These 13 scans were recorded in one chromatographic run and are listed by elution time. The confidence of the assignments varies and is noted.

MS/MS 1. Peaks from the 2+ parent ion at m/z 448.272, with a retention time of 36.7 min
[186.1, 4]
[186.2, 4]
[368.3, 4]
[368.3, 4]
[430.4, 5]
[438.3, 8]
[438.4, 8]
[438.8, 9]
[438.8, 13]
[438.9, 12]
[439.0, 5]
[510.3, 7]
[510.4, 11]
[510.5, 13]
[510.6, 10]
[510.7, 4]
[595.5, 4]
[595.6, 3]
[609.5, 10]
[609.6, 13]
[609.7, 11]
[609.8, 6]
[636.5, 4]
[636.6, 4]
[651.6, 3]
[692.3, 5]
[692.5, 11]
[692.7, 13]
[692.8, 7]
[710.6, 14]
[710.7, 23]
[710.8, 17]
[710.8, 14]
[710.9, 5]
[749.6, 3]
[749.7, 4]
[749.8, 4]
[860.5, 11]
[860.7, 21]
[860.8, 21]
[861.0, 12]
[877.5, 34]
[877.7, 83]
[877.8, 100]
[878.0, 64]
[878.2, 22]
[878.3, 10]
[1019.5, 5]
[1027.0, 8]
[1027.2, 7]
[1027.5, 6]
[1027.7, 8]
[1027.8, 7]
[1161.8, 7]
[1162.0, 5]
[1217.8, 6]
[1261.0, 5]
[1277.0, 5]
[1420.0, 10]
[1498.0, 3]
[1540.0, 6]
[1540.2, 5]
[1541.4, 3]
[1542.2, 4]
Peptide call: ANTVIHIK [likely]
Annotation:
186.1 → b2+
368.3 → b4-H2O+
510.5 → y4+
609.6 → y5+
636.6 → b6+
692.7 → y6-H2O+
710.7 → y6+
749.7 → b7+

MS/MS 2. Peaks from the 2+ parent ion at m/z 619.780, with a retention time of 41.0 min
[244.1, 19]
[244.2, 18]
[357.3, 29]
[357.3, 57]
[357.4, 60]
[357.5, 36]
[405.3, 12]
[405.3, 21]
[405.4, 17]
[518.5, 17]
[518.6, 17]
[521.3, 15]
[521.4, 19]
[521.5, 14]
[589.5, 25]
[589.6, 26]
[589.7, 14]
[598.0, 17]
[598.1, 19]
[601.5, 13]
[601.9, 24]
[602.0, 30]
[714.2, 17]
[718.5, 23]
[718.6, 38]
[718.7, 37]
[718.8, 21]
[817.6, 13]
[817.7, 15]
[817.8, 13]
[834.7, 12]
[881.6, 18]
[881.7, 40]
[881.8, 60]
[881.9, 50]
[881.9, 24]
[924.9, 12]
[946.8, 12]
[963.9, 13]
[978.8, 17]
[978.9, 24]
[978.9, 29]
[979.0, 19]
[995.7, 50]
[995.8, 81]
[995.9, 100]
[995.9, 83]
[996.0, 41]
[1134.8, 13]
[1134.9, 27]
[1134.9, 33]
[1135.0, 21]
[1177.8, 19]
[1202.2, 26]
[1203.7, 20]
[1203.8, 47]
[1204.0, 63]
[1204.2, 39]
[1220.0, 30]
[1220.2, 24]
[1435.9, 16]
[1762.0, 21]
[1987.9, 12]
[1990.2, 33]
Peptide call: NENYEALEQ[Deamidated]K [probable]
PTMs: deamidation on Q9
Elemental formula: C52H79N13O22
Residues the ladder does not order: N1-E2, Q9-K10
Annotation:
244.2 → b2+
405.3 → y3+
518.5 → y4+
521.4 → b4+
589.6 → y5+
718.6 → y6+
817.7 → b7-NH3+
834.7 → b7+
881.8 → y7+
946.8 → b8-NH3+
963.9 → b8+
978.8 → y8-NH3+
995.9 → y8+

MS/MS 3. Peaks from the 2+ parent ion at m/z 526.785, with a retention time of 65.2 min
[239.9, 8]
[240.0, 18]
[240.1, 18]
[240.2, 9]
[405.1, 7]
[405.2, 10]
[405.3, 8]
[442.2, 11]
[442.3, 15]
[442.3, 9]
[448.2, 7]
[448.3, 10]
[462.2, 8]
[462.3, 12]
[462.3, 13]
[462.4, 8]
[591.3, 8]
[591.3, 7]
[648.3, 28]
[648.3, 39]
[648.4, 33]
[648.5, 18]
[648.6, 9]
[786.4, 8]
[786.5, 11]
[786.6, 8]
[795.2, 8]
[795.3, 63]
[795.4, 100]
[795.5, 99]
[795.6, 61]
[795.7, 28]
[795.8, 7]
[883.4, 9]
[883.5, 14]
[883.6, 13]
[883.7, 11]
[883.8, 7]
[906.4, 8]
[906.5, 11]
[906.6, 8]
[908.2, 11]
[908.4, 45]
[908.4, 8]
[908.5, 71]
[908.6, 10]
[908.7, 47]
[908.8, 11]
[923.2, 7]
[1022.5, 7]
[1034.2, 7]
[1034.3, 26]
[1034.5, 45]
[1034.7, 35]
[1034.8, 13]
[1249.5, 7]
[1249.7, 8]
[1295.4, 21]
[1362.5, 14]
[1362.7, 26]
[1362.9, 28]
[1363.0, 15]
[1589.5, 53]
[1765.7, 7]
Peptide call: GSIFDATLTK [likely]
Annotation:
240.1 → b3-H2O+
405.2 → b4+
462.3 → y4+
591.3 → b6+
648.3 → y6+
795.4 → y7+
906.5 → b9+
908.5 → y8+

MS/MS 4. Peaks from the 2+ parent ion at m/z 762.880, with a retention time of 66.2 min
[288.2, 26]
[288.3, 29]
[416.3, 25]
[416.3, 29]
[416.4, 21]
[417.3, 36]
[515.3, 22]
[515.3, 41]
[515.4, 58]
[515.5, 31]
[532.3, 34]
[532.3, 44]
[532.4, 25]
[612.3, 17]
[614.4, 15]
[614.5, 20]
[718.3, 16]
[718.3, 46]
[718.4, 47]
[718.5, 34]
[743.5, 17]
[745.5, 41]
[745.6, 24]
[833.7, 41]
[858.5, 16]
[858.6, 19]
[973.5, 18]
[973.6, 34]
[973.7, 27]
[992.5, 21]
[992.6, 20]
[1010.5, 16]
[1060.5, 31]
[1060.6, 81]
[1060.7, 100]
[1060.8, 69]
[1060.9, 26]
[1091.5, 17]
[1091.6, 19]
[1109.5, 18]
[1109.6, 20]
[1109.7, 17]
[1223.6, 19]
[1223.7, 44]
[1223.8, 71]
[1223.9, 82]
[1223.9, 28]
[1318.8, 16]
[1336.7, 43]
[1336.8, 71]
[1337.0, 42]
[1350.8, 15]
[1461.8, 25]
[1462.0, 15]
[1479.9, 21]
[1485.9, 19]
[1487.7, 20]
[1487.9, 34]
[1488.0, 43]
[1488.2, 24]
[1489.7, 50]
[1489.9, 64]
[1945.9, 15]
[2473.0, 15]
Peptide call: TSIYSDDEVVQLR [probable]
PTMs: none
Elemental formula: C65H105N17O25
Cleavage: one end was not made by the enzyme
Residues the ladder does not order: T1-S2
Annotation:
288.3 → y2+
416.3 → y3+
515.4 → y4+
612.3 → y10++
614.5 → y5+
743.5 → y6+
858.6 → y7+
973.6 → y8+
992.5 → b9-H2O+
1010.5 → b9+
1060.7 → y9+
1091.6 → b10-H2O+
1109.6 → b10+
1223.9 → y10+
1318.8 → y11-H2O+
1336.8 → y11+
1350.8 → b12+

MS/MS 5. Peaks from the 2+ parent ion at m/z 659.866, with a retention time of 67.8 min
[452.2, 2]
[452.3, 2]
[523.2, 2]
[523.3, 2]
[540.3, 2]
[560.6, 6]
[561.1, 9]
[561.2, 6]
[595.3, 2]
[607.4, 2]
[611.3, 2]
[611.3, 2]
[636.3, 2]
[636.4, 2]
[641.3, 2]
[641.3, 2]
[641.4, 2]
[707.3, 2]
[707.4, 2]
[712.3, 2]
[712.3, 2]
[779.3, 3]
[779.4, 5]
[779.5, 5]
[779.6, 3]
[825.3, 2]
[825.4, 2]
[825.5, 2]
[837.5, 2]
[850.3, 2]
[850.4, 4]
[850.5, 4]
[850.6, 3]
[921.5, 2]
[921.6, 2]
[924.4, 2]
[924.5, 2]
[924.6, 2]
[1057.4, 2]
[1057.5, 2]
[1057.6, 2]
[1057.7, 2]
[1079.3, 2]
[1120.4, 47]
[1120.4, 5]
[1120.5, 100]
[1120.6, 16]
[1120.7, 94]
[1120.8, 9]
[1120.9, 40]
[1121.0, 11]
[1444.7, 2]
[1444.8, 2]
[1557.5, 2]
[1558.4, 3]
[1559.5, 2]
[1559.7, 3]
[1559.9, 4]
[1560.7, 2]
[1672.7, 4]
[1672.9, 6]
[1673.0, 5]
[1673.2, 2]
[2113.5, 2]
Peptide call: VVPVVITAYDDK [probable]
PTMs: none
Elemental formula: C61H99N13O19
Cleavage: one end was not made by the enzyme
Residues the ladder does not order: P3-V5, Y9-D10, D11-K12
Annotation:
540.3 → y4+
561.1 → y10++
607.4 → b6+
611.3 → y5+
779.5 → b8+
825.4 → y7+
1057.5 → b10+
1120.5 → y10+

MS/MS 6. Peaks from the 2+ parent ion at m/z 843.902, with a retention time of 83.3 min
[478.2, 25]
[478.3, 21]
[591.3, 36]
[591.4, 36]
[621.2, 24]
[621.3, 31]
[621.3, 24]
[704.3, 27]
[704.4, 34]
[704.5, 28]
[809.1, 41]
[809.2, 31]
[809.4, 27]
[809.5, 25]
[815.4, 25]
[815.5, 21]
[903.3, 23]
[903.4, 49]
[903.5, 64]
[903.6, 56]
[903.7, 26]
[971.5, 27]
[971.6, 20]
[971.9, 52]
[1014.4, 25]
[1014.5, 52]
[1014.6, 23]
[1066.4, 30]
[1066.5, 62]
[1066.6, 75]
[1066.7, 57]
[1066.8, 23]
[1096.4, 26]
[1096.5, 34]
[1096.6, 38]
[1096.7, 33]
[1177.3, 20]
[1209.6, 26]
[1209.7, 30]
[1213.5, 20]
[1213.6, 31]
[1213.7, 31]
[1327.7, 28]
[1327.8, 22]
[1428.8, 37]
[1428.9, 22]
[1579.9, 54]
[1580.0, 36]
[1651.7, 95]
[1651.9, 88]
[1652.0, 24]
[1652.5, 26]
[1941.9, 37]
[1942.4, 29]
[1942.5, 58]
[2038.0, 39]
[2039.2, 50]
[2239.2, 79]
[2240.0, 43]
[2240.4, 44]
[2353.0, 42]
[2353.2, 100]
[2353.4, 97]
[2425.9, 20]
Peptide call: [Carbamidomethyl]-SNTNFYAQIIDDTK [unlikely]
Annotation:
478.2 → y4+
591.3 → y5+
621.3 → b5+
704.4 → y6+
815.4 → y7-NH3+
903.5 → y8+
1066.6 → y9+
1096.6 → b9+
1209.7 → b10+
1213.6 → y10+
1327.7 → y11+
1428.8 → y12+

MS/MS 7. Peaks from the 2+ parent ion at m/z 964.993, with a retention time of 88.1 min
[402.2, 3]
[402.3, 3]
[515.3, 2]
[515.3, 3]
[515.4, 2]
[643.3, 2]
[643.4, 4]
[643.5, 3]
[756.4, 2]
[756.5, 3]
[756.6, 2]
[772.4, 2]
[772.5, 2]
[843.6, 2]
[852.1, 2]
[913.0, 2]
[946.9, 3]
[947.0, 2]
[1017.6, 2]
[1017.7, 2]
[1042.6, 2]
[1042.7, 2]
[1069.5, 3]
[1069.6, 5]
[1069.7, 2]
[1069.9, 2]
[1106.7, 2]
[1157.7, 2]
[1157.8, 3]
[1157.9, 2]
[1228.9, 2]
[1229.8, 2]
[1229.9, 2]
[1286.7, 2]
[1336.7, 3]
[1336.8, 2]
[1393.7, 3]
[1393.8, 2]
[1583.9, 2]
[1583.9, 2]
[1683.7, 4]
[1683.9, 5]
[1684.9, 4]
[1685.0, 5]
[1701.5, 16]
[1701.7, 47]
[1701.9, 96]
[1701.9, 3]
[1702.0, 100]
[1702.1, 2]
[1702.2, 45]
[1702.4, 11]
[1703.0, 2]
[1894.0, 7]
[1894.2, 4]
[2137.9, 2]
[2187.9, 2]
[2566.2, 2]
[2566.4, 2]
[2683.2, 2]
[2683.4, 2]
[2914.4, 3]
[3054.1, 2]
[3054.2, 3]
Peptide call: NIPFDNADTNALQINLR [confident]
PTMs: none
Elemental formula: C83H133N25O28
Cleavage: one end was not made by the enzyme
Residues the ladder does not order: N1-I2, P3-A7, T9-A11, N15-R17
Annotation:
402.3 → y3+
515.3 → y4+
643.4 → y5+
756.5 → y6+
772.4 → b7+
1042.6 → y9+
1157.8 → y10+
1286.7 → b12+
1683.9 → y15-H2O+
1702.0 → y15+

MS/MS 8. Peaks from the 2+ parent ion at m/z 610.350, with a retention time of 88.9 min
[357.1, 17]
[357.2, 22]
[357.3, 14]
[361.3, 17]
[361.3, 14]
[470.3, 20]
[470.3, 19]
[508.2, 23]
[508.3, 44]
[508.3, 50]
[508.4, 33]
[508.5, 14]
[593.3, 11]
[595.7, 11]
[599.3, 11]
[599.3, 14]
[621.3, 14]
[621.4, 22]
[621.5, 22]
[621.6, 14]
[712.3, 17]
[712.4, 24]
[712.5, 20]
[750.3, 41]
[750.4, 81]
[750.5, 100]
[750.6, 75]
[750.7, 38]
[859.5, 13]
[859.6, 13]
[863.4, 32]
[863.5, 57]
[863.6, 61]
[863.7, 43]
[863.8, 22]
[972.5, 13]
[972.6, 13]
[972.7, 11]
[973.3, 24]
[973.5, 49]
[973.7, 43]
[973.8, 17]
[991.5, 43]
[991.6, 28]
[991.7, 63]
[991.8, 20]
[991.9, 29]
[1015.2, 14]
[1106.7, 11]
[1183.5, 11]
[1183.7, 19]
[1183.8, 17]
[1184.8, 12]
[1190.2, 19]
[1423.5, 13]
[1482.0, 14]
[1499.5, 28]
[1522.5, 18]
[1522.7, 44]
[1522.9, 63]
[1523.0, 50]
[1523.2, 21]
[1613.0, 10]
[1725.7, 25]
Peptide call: LDQIELFLTK [confident]
PTMs: none
Elemental formula: C57H94N12O17
Cleavage: one end was not made by the enzyme
Residues the ladder does not order: T9-K10
Annotation:
357.2 → b3+
361.3 → y3+
470.3 → b4+
508.3 → y4+
599.3 → b5+
621.4 → y5+
712.4 → b6+
750.5 → y6+
859.6 → b7+
863.6 → y7+
972.6 → b8+
991.7 → y8+
1106.7 → y9+

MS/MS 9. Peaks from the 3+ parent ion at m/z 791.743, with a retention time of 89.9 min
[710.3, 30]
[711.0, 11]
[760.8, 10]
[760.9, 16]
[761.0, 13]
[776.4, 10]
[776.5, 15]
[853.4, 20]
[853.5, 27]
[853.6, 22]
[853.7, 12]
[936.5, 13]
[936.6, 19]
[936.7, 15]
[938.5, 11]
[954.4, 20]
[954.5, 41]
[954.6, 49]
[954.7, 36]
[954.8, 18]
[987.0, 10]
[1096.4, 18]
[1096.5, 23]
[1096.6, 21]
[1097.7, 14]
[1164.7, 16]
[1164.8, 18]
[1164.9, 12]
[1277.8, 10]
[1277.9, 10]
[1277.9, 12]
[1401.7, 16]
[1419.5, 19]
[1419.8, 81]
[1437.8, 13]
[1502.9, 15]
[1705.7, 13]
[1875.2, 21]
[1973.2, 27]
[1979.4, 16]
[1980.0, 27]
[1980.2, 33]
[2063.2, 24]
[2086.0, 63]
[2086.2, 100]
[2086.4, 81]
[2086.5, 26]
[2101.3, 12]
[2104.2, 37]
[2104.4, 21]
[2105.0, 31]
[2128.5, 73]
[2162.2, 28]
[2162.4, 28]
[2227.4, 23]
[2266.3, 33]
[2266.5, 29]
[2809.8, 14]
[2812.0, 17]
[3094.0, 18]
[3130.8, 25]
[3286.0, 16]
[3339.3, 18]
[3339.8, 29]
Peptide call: [Carbamidomethyl]-VLLENNITPIIC[Carbamidomethyl]C[Carbamidomethyl]GETLQTK [possible]
Annotation:
710.3 → y12++
760.9 → y13++
776.5 → y7+
853.5 → b7+
936.6 → y8+
954.6 → b8+
987.0 → y17-H2O++
1096.5 → y9+
1164.8 → b10+
1277.9 → b11+
1401.7 → y12-H2O+
1419.8 → y12+
1437.8 → b12+
1502.9 → y13-H2O+
1980.2 → b17-H2O+
2104.2 → y18+
2227.4 → b19+

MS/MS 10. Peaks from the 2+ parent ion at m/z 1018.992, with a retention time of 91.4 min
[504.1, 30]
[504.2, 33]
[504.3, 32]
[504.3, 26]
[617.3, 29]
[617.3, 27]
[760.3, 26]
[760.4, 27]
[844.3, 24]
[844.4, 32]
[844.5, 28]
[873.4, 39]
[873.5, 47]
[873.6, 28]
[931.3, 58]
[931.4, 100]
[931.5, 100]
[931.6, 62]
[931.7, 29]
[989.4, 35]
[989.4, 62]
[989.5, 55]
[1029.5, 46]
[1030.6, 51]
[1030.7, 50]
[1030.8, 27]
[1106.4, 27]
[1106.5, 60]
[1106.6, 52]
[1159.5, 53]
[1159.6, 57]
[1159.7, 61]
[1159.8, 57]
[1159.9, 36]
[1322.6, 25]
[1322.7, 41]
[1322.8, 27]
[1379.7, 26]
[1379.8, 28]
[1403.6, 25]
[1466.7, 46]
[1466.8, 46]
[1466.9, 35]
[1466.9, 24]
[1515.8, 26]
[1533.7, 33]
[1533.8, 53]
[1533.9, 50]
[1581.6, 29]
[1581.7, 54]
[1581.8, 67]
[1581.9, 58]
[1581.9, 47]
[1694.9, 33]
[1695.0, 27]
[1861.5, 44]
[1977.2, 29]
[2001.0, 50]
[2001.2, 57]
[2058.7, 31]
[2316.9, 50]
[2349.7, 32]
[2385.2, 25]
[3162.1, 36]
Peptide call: N[Deamidated]NIIDSGYEVSNLINENK [possible]; NN[Deamidated]IIDSGYEVSNLINENK [possible]
Annotation for the leading candidate:
504.2 → y4+
617.3 → y5+
844.4 → y7+
931.4 → y8+
989.4 → b9-H2O+
1030.6 → y9+
1106.5 → b10+
1159.7 → y10+
1322.7 → y11+
1379.8 → y12+
1403.6 → b13-NH3+
1466.7 → y13+
1515.8 → b14-H2O+
1533.8 → b14+
1581.8 → y14+
1694.9 → y15+

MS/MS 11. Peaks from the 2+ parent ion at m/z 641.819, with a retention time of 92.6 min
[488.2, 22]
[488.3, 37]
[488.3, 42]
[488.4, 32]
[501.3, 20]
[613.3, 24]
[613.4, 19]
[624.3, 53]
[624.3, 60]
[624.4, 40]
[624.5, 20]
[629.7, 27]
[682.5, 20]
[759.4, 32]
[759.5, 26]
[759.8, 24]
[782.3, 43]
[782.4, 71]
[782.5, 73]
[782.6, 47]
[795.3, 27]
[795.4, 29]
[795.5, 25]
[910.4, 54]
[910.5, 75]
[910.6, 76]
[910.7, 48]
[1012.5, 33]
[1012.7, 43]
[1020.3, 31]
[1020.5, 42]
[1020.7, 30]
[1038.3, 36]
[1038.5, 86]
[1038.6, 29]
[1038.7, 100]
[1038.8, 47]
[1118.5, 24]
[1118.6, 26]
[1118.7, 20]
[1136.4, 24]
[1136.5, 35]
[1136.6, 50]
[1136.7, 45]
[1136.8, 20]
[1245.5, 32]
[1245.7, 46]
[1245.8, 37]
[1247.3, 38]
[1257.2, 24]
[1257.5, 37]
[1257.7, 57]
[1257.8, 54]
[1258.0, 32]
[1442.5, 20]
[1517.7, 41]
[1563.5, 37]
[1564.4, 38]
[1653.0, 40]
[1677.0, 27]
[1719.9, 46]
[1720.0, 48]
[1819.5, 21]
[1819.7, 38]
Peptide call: DEQQFFDLLK [probable]
PTMs: none
Elemental formula: C59H87N13O19
Cleavage: one end was not made by the enzyme
Residues the ladder does not order: D1-E2, D7-L9
Annotation:
488.3 → y4+
501.3 → b4+
782.5 → y6+
795.4 → b6+
910.6 → y7+
1038.7 → y8+
1118.6 → b9-H2O+
1136.6 → b9+

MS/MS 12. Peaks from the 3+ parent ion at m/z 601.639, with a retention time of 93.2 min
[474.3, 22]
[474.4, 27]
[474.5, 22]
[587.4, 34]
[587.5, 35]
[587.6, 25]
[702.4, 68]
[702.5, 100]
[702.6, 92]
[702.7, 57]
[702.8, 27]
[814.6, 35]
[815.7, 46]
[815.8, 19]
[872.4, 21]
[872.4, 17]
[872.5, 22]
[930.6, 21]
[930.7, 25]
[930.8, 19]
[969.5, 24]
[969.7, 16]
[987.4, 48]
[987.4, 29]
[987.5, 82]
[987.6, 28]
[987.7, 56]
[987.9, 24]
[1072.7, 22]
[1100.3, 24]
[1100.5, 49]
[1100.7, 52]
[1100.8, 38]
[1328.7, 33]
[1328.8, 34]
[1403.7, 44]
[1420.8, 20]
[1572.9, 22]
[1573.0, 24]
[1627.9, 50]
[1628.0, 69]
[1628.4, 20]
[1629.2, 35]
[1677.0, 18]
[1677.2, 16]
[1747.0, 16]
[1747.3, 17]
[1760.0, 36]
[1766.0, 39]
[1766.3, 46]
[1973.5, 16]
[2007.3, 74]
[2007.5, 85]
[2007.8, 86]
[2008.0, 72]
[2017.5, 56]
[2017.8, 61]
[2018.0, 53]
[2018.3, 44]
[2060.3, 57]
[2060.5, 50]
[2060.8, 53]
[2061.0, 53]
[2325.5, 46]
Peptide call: SSNSHMDLDLDLITLK isolated at M+1 [probable]
PTMs: none
Elemental formula: C76H128N20O28S
Residues the ladder does not order: N3-L8, I13-K16
Annotation:
474.4 → y4+
587.5 → y5+
702.5 → y6+
814.6 → y14++
815.7 → y7+
872.5 → b8+
930.7 → y8+
969.5 → b9-H2O+
987.5 → b9+
1100.7 → b10+
1328.8 → b12+
1628.0 → y14+

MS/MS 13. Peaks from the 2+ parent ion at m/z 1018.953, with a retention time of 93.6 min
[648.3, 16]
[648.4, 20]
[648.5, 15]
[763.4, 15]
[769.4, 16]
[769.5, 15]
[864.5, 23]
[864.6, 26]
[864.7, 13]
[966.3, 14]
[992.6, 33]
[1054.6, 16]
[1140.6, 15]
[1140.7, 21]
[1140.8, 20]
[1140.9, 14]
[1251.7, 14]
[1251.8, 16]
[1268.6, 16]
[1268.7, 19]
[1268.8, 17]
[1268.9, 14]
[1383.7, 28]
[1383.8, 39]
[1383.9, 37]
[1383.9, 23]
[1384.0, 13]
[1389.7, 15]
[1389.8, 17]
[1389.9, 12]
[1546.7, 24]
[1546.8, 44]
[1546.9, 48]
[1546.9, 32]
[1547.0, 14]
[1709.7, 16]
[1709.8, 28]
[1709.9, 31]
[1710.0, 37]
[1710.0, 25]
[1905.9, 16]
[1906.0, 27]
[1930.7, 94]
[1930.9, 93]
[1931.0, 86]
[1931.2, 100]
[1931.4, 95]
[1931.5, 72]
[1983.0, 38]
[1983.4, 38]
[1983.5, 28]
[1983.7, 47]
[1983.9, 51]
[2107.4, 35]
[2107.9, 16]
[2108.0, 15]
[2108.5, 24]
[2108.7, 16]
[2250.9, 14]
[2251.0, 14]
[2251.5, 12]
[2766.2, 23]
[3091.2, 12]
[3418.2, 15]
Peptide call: MPVYYDQEFTDLMQEK [probable]
PTMs: none
Elemental formula: C91H133N19O30S2
Cleavage: one end was not made by the enzyme
Residues the ladder does not order: P2-V3, E8-F9, L12-K16
Annotation:
648.4 → y5+
763.4 → y6+
769.4 → b6+
864.6 → y7+
1140.7 → y9+
1251.8 → y10-NH3+
1268.7 → y10+
1383.8 → y11+
1389.8 → b11+
1546.9 → y12+
1710.0 → y13+
1906.0 → y15+

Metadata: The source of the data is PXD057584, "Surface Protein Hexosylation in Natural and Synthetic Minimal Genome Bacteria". The study's record names Mycoplasmoides genitalium G37 and Mycoplasma mycoides subsp. capri str. GM12. The study tests whether the surface protein hexosylation system, which uses hexoses cleaved from exogenous oligosaccharides, is conserved in minimal-genome mycoplasmas, including the synthetic minimal bacterium JCVI-Syn3A. Membrane-enriched proteins were digested and analysed by LC-MS/MS to find hexosylated peptides and sites. Experimental condition: strain: JCVI-Syn3A; material: membrane-enriched cell fraction; genotype: synthetic minimal genome; medium: SP4 medium with 3 mg/mL maltose; time: stationary phase; extract: trypsin/Lys-C digest, C18 cleanup. Digest: trypsin. The instrument used was LTQ Orbitrap Velos Pro. Expect fragment mass errors of up to 0.5 m/z.